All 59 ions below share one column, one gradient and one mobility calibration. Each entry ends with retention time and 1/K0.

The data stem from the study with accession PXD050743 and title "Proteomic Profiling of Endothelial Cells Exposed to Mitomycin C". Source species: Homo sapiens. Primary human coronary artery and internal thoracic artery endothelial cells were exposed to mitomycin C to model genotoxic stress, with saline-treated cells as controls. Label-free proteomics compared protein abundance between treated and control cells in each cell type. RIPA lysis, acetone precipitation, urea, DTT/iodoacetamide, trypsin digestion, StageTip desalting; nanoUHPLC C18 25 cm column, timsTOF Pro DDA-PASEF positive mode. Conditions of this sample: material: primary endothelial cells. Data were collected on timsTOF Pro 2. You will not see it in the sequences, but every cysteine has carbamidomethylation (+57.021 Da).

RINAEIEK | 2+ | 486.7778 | 8.8 min | 0.867
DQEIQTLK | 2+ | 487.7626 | 13.2 min | 0.843
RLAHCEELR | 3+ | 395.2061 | 7.1 min | 0.779
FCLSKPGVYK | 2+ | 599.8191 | 20.7 min | 0.950
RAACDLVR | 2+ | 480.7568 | 8.9 min | 0.825
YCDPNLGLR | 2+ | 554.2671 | 21.5 min | 0.878
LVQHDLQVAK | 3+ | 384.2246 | 12.2 min | 0.721
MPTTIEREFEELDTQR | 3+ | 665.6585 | 32.6 min | 0.882
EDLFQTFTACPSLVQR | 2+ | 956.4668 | 53.6 min | 1.147
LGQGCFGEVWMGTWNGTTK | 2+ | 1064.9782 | 51.8 min | 1.205
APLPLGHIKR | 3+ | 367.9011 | 15.8 min | 0.727
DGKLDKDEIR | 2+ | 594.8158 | 7.9 min | 0.946
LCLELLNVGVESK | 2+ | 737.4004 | 52.5 min | 1.010
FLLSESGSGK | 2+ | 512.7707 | 21.7 min | 0.849
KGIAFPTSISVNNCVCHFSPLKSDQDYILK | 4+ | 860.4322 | 49.8 min | 1.067
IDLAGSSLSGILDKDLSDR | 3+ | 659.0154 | 51.8 min | 0.856
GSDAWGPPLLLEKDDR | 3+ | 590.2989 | 43.5 min | 0.817
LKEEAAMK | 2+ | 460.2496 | 7.0 min | 0.829
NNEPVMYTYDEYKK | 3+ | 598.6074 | 20.9 min | 0.868
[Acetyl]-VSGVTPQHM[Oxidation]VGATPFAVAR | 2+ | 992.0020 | 60.3 min | 1.267
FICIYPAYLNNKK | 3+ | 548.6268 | 39.4 min | 0.861
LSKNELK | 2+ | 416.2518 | 6.6 min | 0.814
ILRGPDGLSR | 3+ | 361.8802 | 14.6 min | 0.738
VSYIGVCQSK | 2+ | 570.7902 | 16.7 min | 0.910
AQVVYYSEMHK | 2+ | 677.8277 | 15.5 min | 1.017
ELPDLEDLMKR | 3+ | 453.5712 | 47.5 min | 0.769
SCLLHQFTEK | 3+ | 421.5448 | 21.9 min | 0.754
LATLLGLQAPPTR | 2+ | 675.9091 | 44.1 min | 0.995
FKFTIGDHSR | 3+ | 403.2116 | 19.9 min | 0.755
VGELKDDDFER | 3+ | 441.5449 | 15.3 min | 0.757
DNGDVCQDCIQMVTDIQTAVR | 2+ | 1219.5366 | 49.9 min | 1.271
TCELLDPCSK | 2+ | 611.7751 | 21.1 min | 0.918
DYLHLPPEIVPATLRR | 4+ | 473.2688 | 49.0 min | 0.800
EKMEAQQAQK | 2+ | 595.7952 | 5.4 min | 0.878
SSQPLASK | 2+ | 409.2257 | 6.7 min | 0.759
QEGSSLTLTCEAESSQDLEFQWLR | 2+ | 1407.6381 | 55.9 min | 1.376
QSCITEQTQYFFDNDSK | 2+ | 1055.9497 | 36.7 min | 1.172
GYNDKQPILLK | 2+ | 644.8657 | 20.3 min | 0.967
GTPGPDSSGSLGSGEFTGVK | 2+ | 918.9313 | 25.9 min | 1.115
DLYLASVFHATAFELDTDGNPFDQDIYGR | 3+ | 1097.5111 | 62.1 min | 1.109
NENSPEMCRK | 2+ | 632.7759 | 6.1 min | 0.914
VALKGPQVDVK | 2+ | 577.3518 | 17.7 min | 0.932
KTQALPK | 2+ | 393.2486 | 6.3 min | 0.762
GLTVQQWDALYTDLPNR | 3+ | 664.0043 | 52.0 min | 0.916
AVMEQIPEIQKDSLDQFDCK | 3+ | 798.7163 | 41.8 min | 0.957
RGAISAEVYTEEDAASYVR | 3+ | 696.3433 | 29.3 min | 0.970
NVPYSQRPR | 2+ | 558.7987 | 7.9 min | 0.890
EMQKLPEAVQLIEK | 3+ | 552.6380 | 38.2 min | 0.785
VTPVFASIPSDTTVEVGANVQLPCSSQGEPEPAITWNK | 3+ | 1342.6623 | 56.9 min | 1.212
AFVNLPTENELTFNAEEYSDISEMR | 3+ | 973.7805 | 57.4 min | 1.048
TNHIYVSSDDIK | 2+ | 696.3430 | 15.4 min | 0.999
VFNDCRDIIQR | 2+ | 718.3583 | 18.9 min | 1.026
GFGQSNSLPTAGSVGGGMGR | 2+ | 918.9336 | 28.3 min | 1.119
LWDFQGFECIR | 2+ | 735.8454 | 53.9 min | 1.002
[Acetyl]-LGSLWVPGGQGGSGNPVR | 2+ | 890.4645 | 31.1 min | 1.239
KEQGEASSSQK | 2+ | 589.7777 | 8.0 min | 0.922
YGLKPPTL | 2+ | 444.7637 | 33.5 min | 0.796
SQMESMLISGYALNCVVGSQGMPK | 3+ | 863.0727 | 55.9 min | 1.112
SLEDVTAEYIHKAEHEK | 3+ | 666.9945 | 33.0 min | 0.941